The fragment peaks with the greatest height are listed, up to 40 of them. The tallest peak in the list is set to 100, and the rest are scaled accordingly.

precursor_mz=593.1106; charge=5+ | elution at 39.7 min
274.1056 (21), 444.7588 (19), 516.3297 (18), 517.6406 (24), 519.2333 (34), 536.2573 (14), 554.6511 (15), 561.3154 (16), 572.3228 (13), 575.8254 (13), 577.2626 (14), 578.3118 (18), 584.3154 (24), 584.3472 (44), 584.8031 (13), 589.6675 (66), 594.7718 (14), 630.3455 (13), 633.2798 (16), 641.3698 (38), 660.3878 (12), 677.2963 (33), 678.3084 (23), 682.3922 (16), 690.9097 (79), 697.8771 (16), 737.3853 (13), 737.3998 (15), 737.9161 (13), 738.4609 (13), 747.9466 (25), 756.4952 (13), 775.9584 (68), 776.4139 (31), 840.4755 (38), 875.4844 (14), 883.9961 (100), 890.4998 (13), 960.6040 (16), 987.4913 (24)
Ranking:
  TGFSHFFNGSISEGLVNHAVRPVITFK - 90%
Chemical formula: C137H205N37O37 | Monoisotopic mass: 2960.5297 Da | Error: -4.4 ppm | Matched intensity: 57% | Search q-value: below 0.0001
Assignments: 883.9961 is y16(2+); 690.9097 is y12(2+); 775.9584 is y14(2+); 589.6675 is y16(3+); 584.3472 is y10(2+); 641.3698 is y11(2+); 840.4755 is y15(2+); 519.2333 is int FSHF; 677.2963 is b6; 517.6406 is y14(3+); 633.2798 is b12-17(2+); 682.3922 is y12-17(2+); 875.4844 is y16-17(2+); 575.8254 is y10-17(2+)

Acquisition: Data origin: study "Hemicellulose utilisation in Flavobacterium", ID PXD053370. Species sampled: Flavobacterium sp. F52. Conditions of this sample: strain: DSM2064 (UW101); material: whole cells; medium: minimal A medium with xyloglucan. Enzyme used for proteolysis: trypsin. The peptides were measured on Orbitrap Fusion.